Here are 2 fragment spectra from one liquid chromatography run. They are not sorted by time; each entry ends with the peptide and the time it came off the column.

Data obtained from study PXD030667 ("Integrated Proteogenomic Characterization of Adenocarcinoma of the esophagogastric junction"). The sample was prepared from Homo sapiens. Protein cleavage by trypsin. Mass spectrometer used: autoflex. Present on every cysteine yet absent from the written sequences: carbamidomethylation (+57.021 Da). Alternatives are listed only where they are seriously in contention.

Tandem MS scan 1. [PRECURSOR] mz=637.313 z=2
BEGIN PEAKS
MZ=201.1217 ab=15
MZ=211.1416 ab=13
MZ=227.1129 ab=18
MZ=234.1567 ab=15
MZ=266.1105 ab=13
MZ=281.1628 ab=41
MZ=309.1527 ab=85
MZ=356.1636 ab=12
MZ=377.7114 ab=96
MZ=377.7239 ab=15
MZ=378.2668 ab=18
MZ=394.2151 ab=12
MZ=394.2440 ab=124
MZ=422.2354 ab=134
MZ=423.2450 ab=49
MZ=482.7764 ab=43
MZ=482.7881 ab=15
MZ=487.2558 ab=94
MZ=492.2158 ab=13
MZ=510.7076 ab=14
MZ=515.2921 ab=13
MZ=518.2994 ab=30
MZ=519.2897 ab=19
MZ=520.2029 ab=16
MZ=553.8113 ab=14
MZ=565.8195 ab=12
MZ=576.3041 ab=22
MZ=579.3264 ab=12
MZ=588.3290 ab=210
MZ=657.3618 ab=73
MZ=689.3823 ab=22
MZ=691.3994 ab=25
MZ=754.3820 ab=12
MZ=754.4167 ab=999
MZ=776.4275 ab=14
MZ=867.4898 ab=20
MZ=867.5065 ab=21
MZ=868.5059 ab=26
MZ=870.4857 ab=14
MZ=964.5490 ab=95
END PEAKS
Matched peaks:
487.2558,y5
657.3618,y7 +GL
754.4167,y8 +P
377.7114,y8^2
867.5065,y9 +L
964.5490,y10 +P
482.7881,y10^2
518.2994,y11^2 +A
309.1527,b4-H3PO4
422.2354,b5-H3PO4
519.2897,b6-H3PO4
576.3041,b7-H3PO4
689.3823,b8-H3PO4
776.4275,b9-H3PO4
588.3290,prec-H3PO4^2
201.1217,int(LS)
211.1416,int(PL)
Call: AS(ph)APLPGLSAPGR
Probability correct: 0.99
Eluted at 42.4 min

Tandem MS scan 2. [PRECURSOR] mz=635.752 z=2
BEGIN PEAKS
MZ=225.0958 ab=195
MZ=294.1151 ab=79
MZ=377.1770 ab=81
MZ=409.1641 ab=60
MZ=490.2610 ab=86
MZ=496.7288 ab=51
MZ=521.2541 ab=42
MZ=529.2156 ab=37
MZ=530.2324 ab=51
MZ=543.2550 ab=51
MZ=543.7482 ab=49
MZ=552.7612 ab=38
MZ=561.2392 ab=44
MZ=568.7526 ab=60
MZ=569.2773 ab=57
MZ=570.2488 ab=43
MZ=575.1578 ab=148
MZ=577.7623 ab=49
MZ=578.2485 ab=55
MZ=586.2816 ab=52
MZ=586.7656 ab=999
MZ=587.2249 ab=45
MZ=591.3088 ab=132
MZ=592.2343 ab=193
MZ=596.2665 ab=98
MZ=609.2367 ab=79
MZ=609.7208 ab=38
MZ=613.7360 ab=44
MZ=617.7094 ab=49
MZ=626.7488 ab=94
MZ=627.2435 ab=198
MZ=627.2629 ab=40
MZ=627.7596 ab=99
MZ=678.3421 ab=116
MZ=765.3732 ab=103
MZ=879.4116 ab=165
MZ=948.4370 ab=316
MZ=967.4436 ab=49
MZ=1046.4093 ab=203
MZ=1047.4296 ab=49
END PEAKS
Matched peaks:
377.1770,y3 +SDR
490.2610,y4 +L
591.3088,y5 +T
678.3421,y6 +S
765.3732,y7 +S
879.4116,y8 +N
1046.4093,y9 +S(ph)
592.2343,y10^2 +H
225.0958,b2 +SH
948.4370,y9-H3PO4
543.2550,y10-H3PO4^2
294.1151,b3-H3PO4
575.1578,b5-H2O
586.7656,prec-H3PO4^2
626.7488,prec-H2O^2
627.2435,prec-NH3^2
Call: SHS(ph)NSSTLSDR
Probability correct: 0.99
Eluted at 8.8 min